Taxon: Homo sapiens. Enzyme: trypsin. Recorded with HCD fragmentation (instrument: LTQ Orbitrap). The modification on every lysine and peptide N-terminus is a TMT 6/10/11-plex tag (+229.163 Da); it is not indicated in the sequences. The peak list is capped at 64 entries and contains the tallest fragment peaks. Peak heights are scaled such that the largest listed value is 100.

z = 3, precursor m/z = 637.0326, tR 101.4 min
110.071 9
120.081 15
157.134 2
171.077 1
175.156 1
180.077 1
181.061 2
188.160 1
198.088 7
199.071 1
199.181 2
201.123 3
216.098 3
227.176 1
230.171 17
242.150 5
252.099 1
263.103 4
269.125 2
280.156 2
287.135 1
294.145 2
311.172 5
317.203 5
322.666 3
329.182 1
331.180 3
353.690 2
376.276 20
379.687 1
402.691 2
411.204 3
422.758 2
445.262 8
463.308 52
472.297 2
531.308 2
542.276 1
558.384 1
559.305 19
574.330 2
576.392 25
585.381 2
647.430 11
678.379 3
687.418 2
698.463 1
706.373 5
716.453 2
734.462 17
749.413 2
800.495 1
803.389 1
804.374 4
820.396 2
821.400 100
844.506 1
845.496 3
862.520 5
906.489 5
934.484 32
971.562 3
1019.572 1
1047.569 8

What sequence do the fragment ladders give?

Since the precursor at m/z 637.0326 has charge 3+, its neutral mass is 1908.076 Da.

y ladder (C-terminus first), start = water + proton (19.018):
y1 376.276: +357.258 = K(+229.16)
y2 463.308: +87.032 = S
y3 576.392: +113.084 = L/I
y4 647.430: +71.038 = A
y5 734.462: +87.032 = S
y6 862.520: +128.058 = Q
MH+ exceeds the last y ion by 1046.56, corresponding to a gap, not read here

b series | from N-terminus | start H+ (1.007):
b1 317.203: +316.196 = S with the terminal +229.16
b2 445.262: +128.059 = Q
b3 559.305: +114.043 = N
b4 706.373: +147.068 = F
b5 821.400: +115.027 = D
b6 934.484: +113.084 = L/I
b7 1047.569: +113.085 = L/I

Spectrum assigned to SQNFDILQSAISK (calc. 1908.072 Da). Telling L from I takes more than these masses.

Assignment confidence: 0.99
Interpreted peaks:
ion	m/z
y1	376.276
y2	463.308
y3	576.392
y4	647.430
y5	734.462
y6	862.520
b1	317.203
b2	445.262
b3	559.305
b4	706.373
b5	821.400
b6	934.484
b7	1047.569
y3-H2O	558.384
y5-H2O	716.453
y6-H2O	844.506
y6-NH3	845.496
y6-H2O^2	422.758
b3-NH3	542.276
b5-H2O	803.389
b5-NH3	804.374
a3	531.308
a4	678.379
a6	906.489
a7	1019.572
internal QS-H2O	198.088
internal IL-CO	199.181
internal IS	201.123
internal QS	216.098
internal IL	227.176
internal LQ	242.150
internal FD	263.103
internal QSA-H2O	269.125
internal QSA	287.135
internal LQS-H2O	311.172
internal LQS	329.182
F immonium	120.081
intact tag	230.171